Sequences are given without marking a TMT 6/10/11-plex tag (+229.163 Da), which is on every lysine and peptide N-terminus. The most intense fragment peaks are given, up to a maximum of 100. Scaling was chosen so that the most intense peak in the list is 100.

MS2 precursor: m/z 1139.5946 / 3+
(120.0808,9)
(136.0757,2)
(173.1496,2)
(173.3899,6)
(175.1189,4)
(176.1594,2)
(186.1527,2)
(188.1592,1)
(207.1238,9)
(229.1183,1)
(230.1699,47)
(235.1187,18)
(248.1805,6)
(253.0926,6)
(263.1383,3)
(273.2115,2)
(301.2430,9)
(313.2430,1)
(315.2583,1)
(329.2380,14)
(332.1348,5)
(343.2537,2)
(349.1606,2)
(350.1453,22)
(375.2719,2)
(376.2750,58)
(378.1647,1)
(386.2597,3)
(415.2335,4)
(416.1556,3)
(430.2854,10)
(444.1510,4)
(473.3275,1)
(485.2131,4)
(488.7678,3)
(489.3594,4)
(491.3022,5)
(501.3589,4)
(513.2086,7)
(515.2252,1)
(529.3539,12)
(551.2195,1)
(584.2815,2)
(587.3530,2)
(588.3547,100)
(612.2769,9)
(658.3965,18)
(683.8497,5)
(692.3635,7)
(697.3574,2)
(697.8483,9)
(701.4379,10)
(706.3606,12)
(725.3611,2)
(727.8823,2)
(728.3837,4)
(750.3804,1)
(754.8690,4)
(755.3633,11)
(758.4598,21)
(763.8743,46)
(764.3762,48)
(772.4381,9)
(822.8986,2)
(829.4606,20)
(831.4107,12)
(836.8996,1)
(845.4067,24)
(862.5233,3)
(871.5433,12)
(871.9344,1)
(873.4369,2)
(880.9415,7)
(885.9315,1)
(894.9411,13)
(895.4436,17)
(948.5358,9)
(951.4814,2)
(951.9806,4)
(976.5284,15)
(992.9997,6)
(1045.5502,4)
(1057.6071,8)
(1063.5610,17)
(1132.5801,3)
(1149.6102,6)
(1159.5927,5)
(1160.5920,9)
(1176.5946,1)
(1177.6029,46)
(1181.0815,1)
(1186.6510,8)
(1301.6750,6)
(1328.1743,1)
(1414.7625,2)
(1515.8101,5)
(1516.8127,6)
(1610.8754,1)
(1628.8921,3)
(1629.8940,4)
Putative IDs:
1. VTVENGFSNPHDYVITLDEGELGLPDK (99%)
Molecular formula: C147[13C]8H240N34[15N]2O50
Monoisotopic mass: 3415.7553 Da
Precursor mass error: +1.9 ppm
Intensity explained: 86%
Cleavages seen: 24 of 26
Protein match: Protein gone early (goe, Q9XZ14)
Residues: 312-338
Species: Drosophila melanogaster
Order not shown by the fragments: P10-H11, G20-E21
What each peak is: [(120.0808, "immonium F"), (136.0757, "immonium Y"), (207.1238, "internal PH-CO"), (229.1183, "internal VE"), (230.1699, "tag ion"), (235.1187, "internal PH"), (253.0926, "internal HD"), (263.1383, "internal YV"), (301.2430, "a1"), (329.2380, "b1"), (349.1606, "internal NPH"), (350.1453, "internal PHD"), (376.2750, "y1"), (378.1647, "internal DYV"), (416.1556, "internal HDY"), (430.2854, "b2"), (491.3022, "y2"), (501.3589, "a3"), (513.2086, "internal PHDY"), (515.2252, "internal HDYV"), (529.3539, "b3"), (588.3547, "y3"), (612.2769, "internal PHDYV"), (658.3965, "b4"), (697.3574, "b11-H2O²⁺"), (697.8483, "b11-NH3²⁺"), (701.4379, "y4"), (706.3606, "b11²⁺"), (725.3611, "internal PHDYVI"), (754.8690, "b12-H2O²⁺"), (755.3633, "b12-NH3²⁺"), (758.4598, "y5"), (763.8743, "b12²⁺"), (764.3762, "b12²⁺ M+1"), (772.4381, "b5"), (829.4606, "b6"), (836.8996, "b13-NH3²⁺"), (845.4067, "b13²⁺"), (871.5433, "y6"), (885.9315, "b14-H2O²⁺"), (894.9411, "b14²⁺"), (895.4436, "b14²⁺ M+1"), (948.5358, "a7"), (951.4814, "b15²⁺"), (951.9806, "b15²⁺ M+1"), (976.5284, "b7"), (992.9997, "b16-H2O²⁺"), (1045.5502, "b8-H2O"), (1057.6071, "y8"), (1063.5610, "b8"), (1149.6102, "a9"), (1159.5927, "b9-H2O"), (1177.6029, "b9"), (1186.6510, "y9"), (1301.6750, "y10"), (1414.7625, "y11"), (1515.8101, "y12"), (1516.8127, "y12 M+1"), (1610.8754, "y13-H2O"), (1628.8921, "y13"), (1629.8940, "y13 M+1")]

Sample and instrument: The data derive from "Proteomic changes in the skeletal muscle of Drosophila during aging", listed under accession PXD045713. The sample was prepared from Drosophila melanogaster. Conditions of this sample: run type: fraction series; strain: w1118; material: thorax (skeletal muscle), male; mixed conditions: age 1 week and 8 weeks; fraction: 12. Enzyme used for proteolysis: trypsin. Spectra were recorded on Orbitrap Fusion using HCD fragmentation.